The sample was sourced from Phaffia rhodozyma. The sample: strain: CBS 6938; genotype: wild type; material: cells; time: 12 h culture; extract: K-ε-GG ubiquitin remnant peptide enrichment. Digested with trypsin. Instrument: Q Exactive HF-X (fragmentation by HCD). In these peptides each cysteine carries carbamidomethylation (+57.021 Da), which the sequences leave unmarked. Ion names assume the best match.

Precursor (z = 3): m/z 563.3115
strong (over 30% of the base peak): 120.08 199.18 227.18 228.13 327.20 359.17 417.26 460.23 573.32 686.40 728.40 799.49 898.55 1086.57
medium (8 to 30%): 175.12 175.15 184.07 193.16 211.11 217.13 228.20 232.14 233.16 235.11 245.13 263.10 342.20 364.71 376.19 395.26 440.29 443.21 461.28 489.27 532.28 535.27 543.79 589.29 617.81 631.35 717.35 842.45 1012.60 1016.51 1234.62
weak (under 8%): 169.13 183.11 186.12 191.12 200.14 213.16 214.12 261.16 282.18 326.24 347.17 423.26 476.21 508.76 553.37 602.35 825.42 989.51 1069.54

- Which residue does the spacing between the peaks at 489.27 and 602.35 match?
  Subtraction gives 113.08, which matches the residue mass of leucine or isoleucine (L/I) (113.08).

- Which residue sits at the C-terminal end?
  R (arginine).

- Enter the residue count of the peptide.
  Residues: 13.

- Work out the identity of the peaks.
  y1 +R: 175.12
y2 +K(gg): 417.26
y3 +D: 532.28
y4 +V: 631.35
y5 +P: 728.40
y5++: 364.71
y6 +N: 842.45
y7 +F: 989.51
y8 +P: 1086.57
y8++: 543.79
b2 +LL: 227.18
b3 +D: 342.20
b4 +F: 489.27
b5 +I: 602.35
y6-NH3: 825.42
y8-NH3: 1069.54
y8-NH3++: 535.27
a2: 199.18
a4: 461.28
PFN internal: 359.17
LDF internal: 376.19
immonium F: 120.08

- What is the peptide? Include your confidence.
  LLDFIPFNPVDK(gg)R
Certainty: 99%